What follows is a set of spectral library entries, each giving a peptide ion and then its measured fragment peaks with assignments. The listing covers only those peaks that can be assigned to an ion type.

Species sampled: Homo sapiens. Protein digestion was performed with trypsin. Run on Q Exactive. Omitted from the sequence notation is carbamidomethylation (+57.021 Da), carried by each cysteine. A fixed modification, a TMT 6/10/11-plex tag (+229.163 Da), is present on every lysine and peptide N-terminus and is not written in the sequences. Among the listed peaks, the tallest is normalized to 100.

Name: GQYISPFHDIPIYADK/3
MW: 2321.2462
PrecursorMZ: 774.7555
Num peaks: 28
110.071 100 imm H
136.076 12 imm Y
183.149 21 internal IP-CO
211.144 11 internal IP
230.170 52 cleaved tag
253.093 57 internal HD
287.192 5 b1
376.276 65 y1
387.255 8 a2
400.161 8 internal FHD
415.250 35 b2
491.302 20 y2
497.214 23 internal PFHD
550.319 21 a3
562.340 26 y3
578.314 68 b3
663.403 20 a4
691.398 52 b4
725.403 40 y4
750.435 10 a5
760.419 41 b5-H2O
778.429 94 b5
838.488 11 y5
935.541 50 y6
994.556 31 a7
1022.552 48 b7
1048.623 5 y7
1274.638 39 b9
Certainty: very high, 99%